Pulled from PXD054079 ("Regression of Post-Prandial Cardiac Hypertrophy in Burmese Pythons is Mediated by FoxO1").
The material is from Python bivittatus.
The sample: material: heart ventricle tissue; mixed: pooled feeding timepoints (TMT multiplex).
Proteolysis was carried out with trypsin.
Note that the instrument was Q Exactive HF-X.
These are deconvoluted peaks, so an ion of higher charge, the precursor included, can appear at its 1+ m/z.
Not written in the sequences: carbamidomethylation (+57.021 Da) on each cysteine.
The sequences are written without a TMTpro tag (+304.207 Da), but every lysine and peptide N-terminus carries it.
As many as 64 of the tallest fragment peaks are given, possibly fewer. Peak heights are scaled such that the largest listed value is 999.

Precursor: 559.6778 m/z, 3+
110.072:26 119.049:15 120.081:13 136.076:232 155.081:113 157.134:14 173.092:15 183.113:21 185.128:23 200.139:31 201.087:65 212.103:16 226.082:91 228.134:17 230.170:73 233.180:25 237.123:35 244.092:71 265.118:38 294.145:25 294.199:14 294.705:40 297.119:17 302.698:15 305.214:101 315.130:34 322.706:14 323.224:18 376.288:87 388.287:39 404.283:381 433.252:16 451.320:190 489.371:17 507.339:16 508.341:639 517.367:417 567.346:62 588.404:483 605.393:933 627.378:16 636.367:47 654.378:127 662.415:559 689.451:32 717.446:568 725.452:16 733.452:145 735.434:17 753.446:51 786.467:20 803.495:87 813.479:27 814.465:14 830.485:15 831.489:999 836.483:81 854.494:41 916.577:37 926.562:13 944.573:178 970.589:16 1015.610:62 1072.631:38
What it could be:
- VLAENLAGPGK (0.99)
Precursor error: -0.1 ppm; Bonds covered: 10 of 10; Taxon: Python bivittatus; Stretches of unproven order: none
Annotation: 155.081 GP internal, 157.134 LA-CO internal, 173.092 AE-CO internal, 185.128 LA internal, 200.139 NL-CO internal, 201.087 AE internal, 212.103 GPG internal, 226.082 EN-H2O internal, 228.134 NL internal, 244.092 EN internal, 297.119 AEN-H2O internal, 305.214 cleaved tag, 315.130 AEN internal, 376.288 a1, 404.283 b1, 451.320 y1, 489.371 a2, 508.341 y2, 517.367 b2, 588.404 b3, 605.393 y3, 662.415 y4, 689.451 a4, 717.446 b4, 733.452 y5, 803.495 a5, 813.479 b5-H2O, 814.465 b5-NH3, 831.489 b5, 916.577 a6, 926.562 b6-H2O, 944.573 b6, 1015.610 b7, 1072.631 b8